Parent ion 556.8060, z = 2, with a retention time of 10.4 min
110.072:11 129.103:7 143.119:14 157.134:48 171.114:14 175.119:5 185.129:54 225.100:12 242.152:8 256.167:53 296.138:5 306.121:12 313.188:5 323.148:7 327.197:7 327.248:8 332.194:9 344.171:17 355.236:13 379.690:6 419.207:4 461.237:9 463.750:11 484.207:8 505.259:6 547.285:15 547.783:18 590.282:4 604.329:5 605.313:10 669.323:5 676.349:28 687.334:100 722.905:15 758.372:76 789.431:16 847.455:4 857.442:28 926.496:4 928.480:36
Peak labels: {"y6": 687.334, "y7": 758.372, "b2": 185.129, "b3": 256.167, "a2": 157.134, "y9": 928.480, "y8": 857.442, "y6^2": 344.171, "internal AV": 171.114, "internal AV-CO": 143.119, "b4": 355.236, "y4": 461.237, "y3": 332.194, "internal AVA": 242.152, "internal PEEQ": 484.207, "y1-H2O": 129.103, "y7^2": 379.690, "y6-H2O": 669.323, "y5": 590.282}
Proposed peptide: ALAVAPEEQGK
Match probability: 99%
Molecular formula: C48H81N13O17; Precursor error: +9.1 ppm; Explained intensity: 71%; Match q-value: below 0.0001; From protein: GCN5-related N-acetyltransferase = DSM 18033 (DEACI_0344, A0A8S0W9B5); Species: Acididesulfobacillus acetoxydans; Residues the ladder does not order: A1-L2, Q9-K11
Another precursor seems to contribute: SHAVDLAKDKVAMQR (3+), giving y1 175.119, b2 225.100, b3 296.138, y4 505.259, y5 604.329, y7 847.455

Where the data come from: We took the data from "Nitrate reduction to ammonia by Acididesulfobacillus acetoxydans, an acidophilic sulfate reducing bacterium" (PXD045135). Source organism: Acididesulfobacillus acetoxydans. The peptides result from digestion with trypsin. The fragmentation method was HCD, and the measurements were made on Orbitrap Exploris 480.